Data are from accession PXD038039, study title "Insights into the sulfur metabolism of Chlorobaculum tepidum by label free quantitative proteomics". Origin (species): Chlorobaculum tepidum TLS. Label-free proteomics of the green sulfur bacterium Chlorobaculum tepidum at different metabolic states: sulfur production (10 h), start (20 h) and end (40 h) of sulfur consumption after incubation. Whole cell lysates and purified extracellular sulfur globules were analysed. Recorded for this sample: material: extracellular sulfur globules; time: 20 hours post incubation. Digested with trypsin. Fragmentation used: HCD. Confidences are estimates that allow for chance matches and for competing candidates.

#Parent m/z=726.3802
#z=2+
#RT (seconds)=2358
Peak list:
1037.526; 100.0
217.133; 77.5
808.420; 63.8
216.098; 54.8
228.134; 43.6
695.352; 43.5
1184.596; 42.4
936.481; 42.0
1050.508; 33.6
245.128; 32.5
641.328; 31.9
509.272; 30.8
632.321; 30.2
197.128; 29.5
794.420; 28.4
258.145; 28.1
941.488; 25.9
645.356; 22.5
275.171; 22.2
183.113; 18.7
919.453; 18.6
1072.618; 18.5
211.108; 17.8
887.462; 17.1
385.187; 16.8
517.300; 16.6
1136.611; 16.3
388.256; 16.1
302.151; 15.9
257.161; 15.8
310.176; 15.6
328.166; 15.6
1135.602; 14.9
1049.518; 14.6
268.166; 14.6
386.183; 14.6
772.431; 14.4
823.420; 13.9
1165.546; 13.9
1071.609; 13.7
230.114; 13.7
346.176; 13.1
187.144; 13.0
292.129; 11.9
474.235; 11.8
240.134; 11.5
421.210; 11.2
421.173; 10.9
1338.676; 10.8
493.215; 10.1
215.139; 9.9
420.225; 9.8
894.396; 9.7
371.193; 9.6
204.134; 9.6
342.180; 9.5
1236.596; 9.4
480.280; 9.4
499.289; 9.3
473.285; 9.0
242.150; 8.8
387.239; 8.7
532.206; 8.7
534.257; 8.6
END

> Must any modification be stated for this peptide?
No, nothing to report.

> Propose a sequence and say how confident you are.
LGPFTQYQELQK
Match confidence: secure, 99%
Other candidates: none

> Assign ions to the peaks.
y2-H2O at 257.161; y2-NH3 at 258.145; b3 at 268.166; y2 at 275.171; internal-GPF at 302.151; internal-PFT-H2O at 328.166; internal-PFT at 346.176; internal-QEL at 371.193; y3 at 388.256; internal-YQE at 421.173; internal-PFTQ at 474.235; y4-H2O at 499.289; y4 at 517.300; internal-YQEL at 534.257; y10-H2O++ at 632.321; y10++ at 641.328; y5 at 645.356; y6 at 808.420; y7-NH3 at 919.453; y7 at 936.481; y8 at 1037.526; y9 at 1184.596; y11 at 1338.676

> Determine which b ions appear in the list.
b3.

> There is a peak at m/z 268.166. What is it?
Peak at m/z 268.166, assigned b3: the first 3 residues (LGP), charge 1+.

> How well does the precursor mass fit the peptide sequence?
The expected m/z is 726.3801, making the error +0.1 ppm.

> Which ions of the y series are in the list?
y2, y3, y4, y5, y6, y7, y8, y9, y10 and y11.